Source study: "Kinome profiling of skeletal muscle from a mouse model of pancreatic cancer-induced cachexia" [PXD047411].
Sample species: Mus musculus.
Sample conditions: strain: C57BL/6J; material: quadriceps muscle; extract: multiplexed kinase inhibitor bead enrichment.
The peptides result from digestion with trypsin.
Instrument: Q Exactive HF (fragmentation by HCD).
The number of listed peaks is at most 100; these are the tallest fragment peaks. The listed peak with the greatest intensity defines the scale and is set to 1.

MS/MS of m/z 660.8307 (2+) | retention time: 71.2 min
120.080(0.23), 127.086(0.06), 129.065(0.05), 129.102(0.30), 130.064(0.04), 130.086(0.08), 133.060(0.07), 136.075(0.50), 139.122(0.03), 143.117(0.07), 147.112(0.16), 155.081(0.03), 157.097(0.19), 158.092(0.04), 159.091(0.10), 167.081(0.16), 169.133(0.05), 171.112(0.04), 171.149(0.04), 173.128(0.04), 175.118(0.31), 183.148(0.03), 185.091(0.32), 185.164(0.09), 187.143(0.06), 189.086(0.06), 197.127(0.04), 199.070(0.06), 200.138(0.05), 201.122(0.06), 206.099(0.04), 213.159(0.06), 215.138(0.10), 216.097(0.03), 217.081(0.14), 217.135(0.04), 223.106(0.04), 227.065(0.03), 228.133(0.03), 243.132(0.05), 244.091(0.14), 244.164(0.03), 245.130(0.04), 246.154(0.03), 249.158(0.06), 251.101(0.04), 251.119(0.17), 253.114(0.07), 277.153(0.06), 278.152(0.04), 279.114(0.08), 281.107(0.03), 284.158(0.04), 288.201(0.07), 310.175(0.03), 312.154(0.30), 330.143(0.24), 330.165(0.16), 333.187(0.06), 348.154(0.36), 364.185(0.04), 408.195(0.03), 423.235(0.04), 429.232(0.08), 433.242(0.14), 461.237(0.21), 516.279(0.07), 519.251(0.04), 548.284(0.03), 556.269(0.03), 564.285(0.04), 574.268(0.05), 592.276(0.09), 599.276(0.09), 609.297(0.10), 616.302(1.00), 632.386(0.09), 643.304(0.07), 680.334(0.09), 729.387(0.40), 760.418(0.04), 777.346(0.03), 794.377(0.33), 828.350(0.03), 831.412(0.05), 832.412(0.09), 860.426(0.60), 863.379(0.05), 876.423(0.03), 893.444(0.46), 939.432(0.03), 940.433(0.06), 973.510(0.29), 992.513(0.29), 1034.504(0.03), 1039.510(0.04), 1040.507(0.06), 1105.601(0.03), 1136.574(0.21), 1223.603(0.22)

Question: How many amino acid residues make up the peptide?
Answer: Length: 12 residues.

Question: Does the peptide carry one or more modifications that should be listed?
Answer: No, nothing to report.

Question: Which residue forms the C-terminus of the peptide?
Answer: R, that is, arginine.

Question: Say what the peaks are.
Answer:
616.302	y_6
860.426	y_8
136.075	imm Y
729.387	y_7
348.154	b_3
185.091	b_2
175.118	y_1
973.510	y_9
330.143	b_3-H2O
1223.603	y_11
461.237	b_4
1136.574	y_10
157.097	a_2
167.081	b_2-H2O
433.242	a_4
217.081	internal ES
592.276	b_5
599.276	y_6-NH3
277.153	internal YL
333.187	y_3
249.158	internal YL-CO
199.070	internal ES-H2O
127.086	internal PG-CO
189.086	internal ES-CO
574.268	b_5-H2O
217.135	internal LM-CO
158.092	y_1-NH3
564.285	a_5
245.130	internal LM
519.251	y_5
223.106	internal SY-CO
364.185	internal SYL
251.101	internal SY
408.195	internal YLM
155.081	internal PG
246.154	y_2

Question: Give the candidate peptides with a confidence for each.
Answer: PSYLMLPGESAR (confidence 99%)

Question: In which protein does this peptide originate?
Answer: Titin (Ttn, A2ASS6), residues 4633 to 4644.

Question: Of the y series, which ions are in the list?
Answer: y1, y2, y3, y5, y6, y7, y8, y9, y10 and y11.

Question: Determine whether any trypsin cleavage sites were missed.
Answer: No missed sites.